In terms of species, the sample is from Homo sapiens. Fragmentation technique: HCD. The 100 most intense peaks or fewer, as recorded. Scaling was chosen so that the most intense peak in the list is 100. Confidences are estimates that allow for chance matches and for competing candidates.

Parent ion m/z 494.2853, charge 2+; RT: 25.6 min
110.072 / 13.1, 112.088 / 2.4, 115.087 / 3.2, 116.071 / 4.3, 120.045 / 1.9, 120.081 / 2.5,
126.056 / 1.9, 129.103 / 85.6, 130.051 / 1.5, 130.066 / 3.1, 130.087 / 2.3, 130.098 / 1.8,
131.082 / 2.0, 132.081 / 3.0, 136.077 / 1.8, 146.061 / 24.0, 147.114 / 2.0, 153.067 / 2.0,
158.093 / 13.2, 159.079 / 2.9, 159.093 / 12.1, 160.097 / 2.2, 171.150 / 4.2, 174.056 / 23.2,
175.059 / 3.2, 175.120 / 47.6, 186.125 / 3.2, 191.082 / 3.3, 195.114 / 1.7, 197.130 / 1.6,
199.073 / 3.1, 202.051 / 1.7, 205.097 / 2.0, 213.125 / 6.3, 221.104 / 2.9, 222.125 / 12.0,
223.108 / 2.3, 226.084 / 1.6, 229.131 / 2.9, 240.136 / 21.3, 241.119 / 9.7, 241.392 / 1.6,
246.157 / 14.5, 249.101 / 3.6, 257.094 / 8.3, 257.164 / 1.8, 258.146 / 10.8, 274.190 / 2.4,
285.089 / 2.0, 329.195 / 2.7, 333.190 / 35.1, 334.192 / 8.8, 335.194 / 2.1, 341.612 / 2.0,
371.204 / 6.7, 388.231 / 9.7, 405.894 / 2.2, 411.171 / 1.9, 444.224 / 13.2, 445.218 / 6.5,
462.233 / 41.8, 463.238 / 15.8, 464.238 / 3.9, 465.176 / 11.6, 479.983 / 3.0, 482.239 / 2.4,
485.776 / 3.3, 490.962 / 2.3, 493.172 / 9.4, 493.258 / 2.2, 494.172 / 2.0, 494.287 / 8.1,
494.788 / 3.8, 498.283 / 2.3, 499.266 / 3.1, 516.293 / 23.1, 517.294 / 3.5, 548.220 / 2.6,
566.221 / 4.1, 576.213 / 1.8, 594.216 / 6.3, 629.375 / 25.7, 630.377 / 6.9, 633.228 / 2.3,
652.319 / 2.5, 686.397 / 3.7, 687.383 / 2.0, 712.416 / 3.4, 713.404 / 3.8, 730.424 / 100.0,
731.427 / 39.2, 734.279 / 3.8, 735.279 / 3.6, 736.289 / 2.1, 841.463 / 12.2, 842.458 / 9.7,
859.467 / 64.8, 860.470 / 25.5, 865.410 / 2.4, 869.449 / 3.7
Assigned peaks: 175.120 [y1 +R], 274.190 [y2 +V], 388.231 [y3 +N], 516.293 [y4 +Q], 629.375 [y5 +L], 730.424 [y6 +T], 859.467 [y7 +E], 258.146 [b2 +KE], 158.093 [y1-17], 257.164 [y2-17], 371.204 [y3-17], 498.283 [y4-18], 499.266 [y4-17], 712.416 [y6-18], 713.404 [y6-17], 841.463 [y7-18], 240.136 [b2-18], 241.119 [b2-17], 485.776 [p-17^2], 494.287 [p^2], 112.088 [R-17 immonium], 494.788 [p^2 iso1], 517.294 [y4 iso1], 630.377 [y5 iso1], 731.427 [y6 iso1], 860.470 [y7 iso1]
Plausible peptides:
* KETLQNVR, 99%
Mods: none
Formula: C41H74N14O14
Error: +5.2 ppm
Explained intensity: 48%
Bond coverage: 7 of 7
Protein: Spartin (SPART, Q8N0X7)
Location: 82-89
Taxon: Homo sapiens
Measured neutral mass: 986.556 Da